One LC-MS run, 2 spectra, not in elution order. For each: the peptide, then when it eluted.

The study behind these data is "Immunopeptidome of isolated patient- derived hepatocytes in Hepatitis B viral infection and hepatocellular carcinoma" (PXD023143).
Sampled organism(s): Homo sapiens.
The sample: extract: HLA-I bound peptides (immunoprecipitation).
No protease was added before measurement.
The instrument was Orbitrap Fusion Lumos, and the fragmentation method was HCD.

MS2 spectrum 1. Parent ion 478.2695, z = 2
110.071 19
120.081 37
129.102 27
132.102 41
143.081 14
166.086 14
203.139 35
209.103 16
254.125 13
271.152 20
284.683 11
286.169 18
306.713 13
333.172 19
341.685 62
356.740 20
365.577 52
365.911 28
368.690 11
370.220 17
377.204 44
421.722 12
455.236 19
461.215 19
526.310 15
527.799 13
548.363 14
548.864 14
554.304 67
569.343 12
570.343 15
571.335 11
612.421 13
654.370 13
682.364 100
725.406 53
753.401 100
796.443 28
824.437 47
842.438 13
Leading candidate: NRPSVQAAL
Match confidence: 99%
Identified fragments:
ion	m/z
y1	132.10
y2	203.14
b2	271.15
b4	455.24
b5	554.30
b6	682.36
b6++	341.69
b7	753.40
b7++	377.20
b8	824.44
b2-NH3	254.13
b6-NH3++	333.17
b7-NH3++	368.69
a5	526.31
a6	654.37
a7	725.41
a8	796.44
int(AA)	143.08
tR = 42.1 min

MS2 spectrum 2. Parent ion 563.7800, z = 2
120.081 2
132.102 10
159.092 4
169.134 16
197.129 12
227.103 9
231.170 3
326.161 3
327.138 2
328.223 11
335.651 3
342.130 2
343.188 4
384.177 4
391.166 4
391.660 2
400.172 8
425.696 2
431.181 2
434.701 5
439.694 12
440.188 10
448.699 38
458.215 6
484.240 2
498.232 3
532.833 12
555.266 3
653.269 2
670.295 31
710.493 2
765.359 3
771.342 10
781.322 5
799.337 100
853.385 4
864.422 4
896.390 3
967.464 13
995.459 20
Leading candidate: WRDPDEPVL
Match confidence: 99%
Identified fragments:
ion	m/z
y1	132.10
y2	231.17
y3	328.22
b2	343.19
b3	458.22
b4	555.27
b5	670.30
b5++	335.65
b6	799.34
b6++	400.17
b7	896.39
b7++	448.70
b8	995.46
b8++	498.23
b2-NH3	326.16
b5-NH3	653.27
b5-NH3++	327.14
b6-H2O	781.32
b6-H2O++	391.17
b6-NH3++	391.66
b7-H2O++	439.69
b7-NH3++	440.19
a6	771.34
a8	967.46
int(PV-CO)	169.13
int(PV)	197.13
int(EP)	227.10
int(PDE)	342.13
imm W	159.09
tR = 58.9 min